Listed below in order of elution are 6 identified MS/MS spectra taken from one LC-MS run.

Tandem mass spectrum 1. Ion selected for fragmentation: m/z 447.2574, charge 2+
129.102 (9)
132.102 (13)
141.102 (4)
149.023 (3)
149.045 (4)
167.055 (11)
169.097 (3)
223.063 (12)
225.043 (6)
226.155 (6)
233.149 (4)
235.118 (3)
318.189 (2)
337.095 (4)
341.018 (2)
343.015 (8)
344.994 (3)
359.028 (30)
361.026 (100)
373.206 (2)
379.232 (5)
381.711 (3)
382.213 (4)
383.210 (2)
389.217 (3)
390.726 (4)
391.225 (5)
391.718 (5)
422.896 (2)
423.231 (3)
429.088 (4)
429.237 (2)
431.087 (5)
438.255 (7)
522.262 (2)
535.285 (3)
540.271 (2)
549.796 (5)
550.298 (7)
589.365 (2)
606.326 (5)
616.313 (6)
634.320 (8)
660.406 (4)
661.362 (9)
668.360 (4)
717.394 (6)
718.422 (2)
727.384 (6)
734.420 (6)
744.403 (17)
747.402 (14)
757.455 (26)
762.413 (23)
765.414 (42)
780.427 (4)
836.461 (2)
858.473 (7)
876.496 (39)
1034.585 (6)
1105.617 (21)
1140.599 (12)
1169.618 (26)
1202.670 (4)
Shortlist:
#1 KPKYSGTL [high, 99%]
Formula: C41H68N10O12; Calculated monoisotopic mass: 892.5018 Da; Source protein: Fatty acid synthase (FASN, P49327); Protein's organism: Homo sapiens
Identified fragments:
132.102 → y1 +L
233.149 → y2 +T
540.271 → y5 +YSG
668.360 → y6 +K
765.414 → y7 +P
383.210 → y7(2+)
226.155 → b2 +KP
661.362 → b6
762.413 → b7 +T
381.711 → b7(2+)
747.402 → y7-H2O
744.403 → b7-H2O
734.420 → a7
438.255 → p-H2O(2+)
389.217 → internal PKY
634.320 → internal PKYSGT

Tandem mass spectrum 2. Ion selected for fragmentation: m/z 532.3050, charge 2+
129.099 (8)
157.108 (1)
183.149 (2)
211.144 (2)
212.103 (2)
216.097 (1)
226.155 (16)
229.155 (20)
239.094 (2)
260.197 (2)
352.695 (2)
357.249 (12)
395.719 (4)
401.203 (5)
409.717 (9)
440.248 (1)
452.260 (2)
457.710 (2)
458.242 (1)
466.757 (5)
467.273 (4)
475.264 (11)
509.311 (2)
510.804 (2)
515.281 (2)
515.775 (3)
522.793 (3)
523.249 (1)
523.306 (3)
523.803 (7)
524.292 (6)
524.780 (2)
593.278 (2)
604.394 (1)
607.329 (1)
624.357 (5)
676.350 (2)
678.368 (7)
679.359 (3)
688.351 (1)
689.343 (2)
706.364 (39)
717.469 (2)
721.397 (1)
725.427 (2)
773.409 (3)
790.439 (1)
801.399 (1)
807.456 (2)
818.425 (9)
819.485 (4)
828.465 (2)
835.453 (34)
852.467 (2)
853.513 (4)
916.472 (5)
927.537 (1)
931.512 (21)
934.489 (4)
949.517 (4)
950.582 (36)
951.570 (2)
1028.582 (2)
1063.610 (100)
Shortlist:
#1 RPGAKNPNPL [fairly high, 90%]
Formula: C46H78N16O13; Calculated monoisotopic mass: 1062.5934 Da; Source protein: Ankyrin repeat and EF-hand domain-containing protein 1 (ANKEF1, Q9NU02); Protein's organism: Homo sapiens
Identified fragments:
229.155 → y2 +PL
440.248 → y4 +PN
624.357 → b6
835.453 → b8 +PN
466.757 → b9(2+) +P
211.144 → y2-H2O
607.329 → b6-NH3
352.695 → b7-NH3(2+)
818.425 → b8-NH3
409.717 → b8-NH3(2+)
458.242 → b9-NH3(2+)
807.456 → a8

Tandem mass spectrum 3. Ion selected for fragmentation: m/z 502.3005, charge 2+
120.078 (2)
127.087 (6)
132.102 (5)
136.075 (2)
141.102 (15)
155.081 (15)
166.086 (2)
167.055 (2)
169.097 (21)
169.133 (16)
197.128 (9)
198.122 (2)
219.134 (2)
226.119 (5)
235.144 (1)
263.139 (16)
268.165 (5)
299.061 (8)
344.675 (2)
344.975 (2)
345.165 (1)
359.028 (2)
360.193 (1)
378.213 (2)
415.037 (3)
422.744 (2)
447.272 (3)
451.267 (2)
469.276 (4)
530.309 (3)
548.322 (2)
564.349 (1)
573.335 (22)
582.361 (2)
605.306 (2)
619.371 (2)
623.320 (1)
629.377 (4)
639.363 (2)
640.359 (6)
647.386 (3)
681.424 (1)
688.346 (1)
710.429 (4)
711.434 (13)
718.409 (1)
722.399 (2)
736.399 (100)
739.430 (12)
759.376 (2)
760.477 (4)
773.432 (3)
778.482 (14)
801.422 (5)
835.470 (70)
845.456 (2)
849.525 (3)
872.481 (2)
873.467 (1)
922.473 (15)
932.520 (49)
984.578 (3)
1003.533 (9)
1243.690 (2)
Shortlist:
#1 GPAPVIHTVL [fairly high, 90%]
Formula: C47H78N12O12; Calculated monoisotopic mass: 1002.5862 Da; Source protein: Methionyl-tRNA formyltransferase, mitochondrial (MTFMT, Q96DP5); Protein's organism: Homo sapiens
Identified fragments:
132.102 → y1 +L
469.276 → y4 +HTV
582.361 → y5 +I
681.424 → y6 +V
778.482 → y7 +P
849.525 → y8 +A
155.081 → b2 +GP
226.119 → b3 +A
773.432 → b8
451.267 → y4-H2O
564.349 → y5-H2O
760.477 → y7-H2O
378.213 → b8-H2O(2+)
127.087 → a2
198.122 → a3

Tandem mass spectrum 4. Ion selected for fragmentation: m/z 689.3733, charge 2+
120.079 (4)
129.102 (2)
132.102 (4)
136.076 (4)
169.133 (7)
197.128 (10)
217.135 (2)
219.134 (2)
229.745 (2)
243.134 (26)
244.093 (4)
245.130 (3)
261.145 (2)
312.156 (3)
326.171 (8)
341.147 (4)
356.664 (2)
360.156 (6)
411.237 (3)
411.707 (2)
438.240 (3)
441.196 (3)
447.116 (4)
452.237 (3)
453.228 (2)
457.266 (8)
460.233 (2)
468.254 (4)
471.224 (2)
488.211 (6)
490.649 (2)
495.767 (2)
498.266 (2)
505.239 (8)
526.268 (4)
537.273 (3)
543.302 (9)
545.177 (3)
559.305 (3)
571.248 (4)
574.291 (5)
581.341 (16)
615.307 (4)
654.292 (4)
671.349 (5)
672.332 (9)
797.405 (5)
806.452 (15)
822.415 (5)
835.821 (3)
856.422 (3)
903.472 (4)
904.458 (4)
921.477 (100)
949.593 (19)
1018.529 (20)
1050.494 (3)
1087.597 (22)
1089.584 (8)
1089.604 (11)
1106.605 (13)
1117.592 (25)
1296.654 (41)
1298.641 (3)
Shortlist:
#1 VPRDLPQDPVEL [high, 99%]
Formula: C61H100N16O20; Calculated monoisotopic mass: 1376.7300 Da; Source protein: Evolutionarily conserved signaling intermediate in Toll pathway, mitochondrial (ECSIT, Q9BQ95); Protein's organism: Homo sapiens
Identified fragments:
132.102 → y1 +L
261.145 → y2 +E
457.266 → y4 +PV
797.405 → y7 +PQD
197.128 → b2 +VP
468.254 → b4 +RD
581.341 → b5 +L
806.452 → b7 +PQ
921.477 → b8 +D
1018.529 → b9 +P
1117.592 → b10 +V
559.305 → b10(2+)
243.134 → y2-H2O
903.472 → b8-H2O
904.458 → b8-NH3
452.237 → b8-H2O(2+)
615.307 → b11-NH3(2+)
169.133 → a2
1089.604 → a10
244.093 → internal QD
312.156 → internal DPV
326.171 → internal DLP
341.147 → internal PQD
441.196 → internal DPVE

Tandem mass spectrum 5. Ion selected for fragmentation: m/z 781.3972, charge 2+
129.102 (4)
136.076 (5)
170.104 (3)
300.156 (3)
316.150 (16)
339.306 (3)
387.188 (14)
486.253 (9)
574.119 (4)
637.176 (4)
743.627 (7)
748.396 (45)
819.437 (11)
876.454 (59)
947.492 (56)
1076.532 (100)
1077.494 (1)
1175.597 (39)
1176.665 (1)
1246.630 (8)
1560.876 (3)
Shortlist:
#1 SDLAVEAGAPYAERL [high, 99%]
Formula: C68H108N18O24; Calculated monoisotopic mass: 1560.7784 Da; Source protein: Immunoglobulin superfamily member 8 (IGSF8, Q969P0); Protein's organism: Homo sapiens
Identified fragments:
748.396 → y6
819.437 → y7 +A
876.454 → y8 +G
947.492 → y9 +A
1076.532 → y10 +E
1175.597 → y11 +V
1246.630 → y12 +A
316.150 → b3 +SDL
387.188 → b4 +A
486.253 → b5 +V
300.156 → internal DLA
136.076 → imm(Y)

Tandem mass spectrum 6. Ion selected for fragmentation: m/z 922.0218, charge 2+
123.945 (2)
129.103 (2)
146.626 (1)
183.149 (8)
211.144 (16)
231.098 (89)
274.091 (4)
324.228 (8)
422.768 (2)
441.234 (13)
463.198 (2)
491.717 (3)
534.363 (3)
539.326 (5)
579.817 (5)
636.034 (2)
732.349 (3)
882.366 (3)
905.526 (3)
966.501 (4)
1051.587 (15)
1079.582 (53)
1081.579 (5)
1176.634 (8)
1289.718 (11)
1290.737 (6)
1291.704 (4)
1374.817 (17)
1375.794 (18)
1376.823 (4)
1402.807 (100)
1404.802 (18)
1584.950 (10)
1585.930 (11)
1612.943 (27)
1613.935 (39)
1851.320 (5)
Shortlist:
#1 SPRVVPNESIPIIPIPD [fairly high, 90%]
Formula: C84H139N21O25; Calculated monoisotopic mass: 1842.0251 Da; Source protein: Receptor-type tyrosine-protein phosphatase gamma (PTPRG, P23470); Protein's organism: Homo sapiens
Identified fragments:
231.098 → y2 +PD
441.234 → y4 +PI
539.326 → b5
966.501 → b9
1079.582 → b10 +I
1176.634 → b11 +P
1289.718 → b12 +I
1402.807 → b13 +I
1612.943 → b15 +PI
579.817 → b11-H2O(2+)
1051.587 → a10
1374.817 → a13
1584.950 → a15
183.149 → internal IP-CO
211.144 → internal IP
324.228 → internal IPI
534.363 → internal PIIPI
1613.935 → b15 13C

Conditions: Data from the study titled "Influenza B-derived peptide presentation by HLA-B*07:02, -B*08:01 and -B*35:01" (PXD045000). Species: Homo sapiens. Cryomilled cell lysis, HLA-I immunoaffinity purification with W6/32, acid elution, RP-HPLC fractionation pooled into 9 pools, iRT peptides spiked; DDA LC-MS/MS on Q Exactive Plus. Recorded for this sample: strain: C1R.B*07:02; material: B-lymphoblastoid cells; genotype: transfected with HLA-B*07:02; treatment: uninfected; extract: HLA class I peptides immunopurified with W6/32 antibody; fraction: pool 9. The workflow contained no protease digestion step.